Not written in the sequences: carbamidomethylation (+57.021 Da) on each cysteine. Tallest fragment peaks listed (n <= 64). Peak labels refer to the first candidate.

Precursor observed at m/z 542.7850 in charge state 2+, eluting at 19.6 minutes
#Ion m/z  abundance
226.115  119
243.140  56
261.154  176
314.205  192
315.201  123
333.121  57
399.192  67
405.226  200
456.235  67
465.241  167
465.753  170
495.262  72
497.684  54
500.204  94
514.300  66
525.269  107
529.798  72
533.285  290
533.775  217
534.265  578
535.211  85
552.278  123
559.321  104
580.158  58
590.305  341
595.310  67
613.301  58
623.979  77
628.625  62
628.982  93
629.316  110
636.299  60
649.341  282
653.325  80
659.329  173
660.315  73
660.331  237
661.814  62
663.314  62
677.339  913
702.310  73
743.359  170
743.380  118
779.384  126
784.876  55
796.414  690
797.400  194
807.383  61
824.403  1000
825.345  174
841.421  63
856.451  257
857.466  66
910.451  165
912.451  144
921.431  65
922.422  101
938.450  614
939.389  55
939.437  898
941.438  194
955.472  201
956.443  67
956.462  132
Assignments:
  261.154 y2 +NK
  495.262 y4 +SF
  552.278 y5 +G
  405.226 b3 +RFT
  533.285 b4 +Q
  590.305 b5 +G
  677.339 b6 +S
  824.403 b7 +F
  938.450 b8 +N
  663.314 y6-NH3
  910.451 y8-H2O
  659.329 b6-H2O
  660.315 b6-NH3
  807.383 b7-NH3
  921.431 b8-NH3
  649.341 a6
  796.414 a7
  533.775 prec-H2O 2+
  534.265 prec-NH3 2+
Top hit: RFTQGSFNK
Match confidence: confident
Not ruled out: none
Chemical formula: C48H73N15O14 | Calculated mass: 1083.5461 Da | Mass error: +8.6 ppm | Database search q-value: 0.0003 | From protein: GTP-binding protein (NEF87_005026, A0ABY6HZJ3) | Residues the ladder does not order: R1-T3

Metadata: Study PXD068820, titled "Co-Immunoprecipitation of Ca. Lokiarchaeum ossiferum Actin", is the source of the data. The sample was obtained from Candidatus Lokiarchaeum ossiferum. Experimental condition: material: formaldehyde-crosslinked cell lysate; treatment: IgG beads (control); extract: immunoprecipitation, on-bead digest. Proteins were cut into peptides with trypsin. These spectra were measured on timsTOF HT.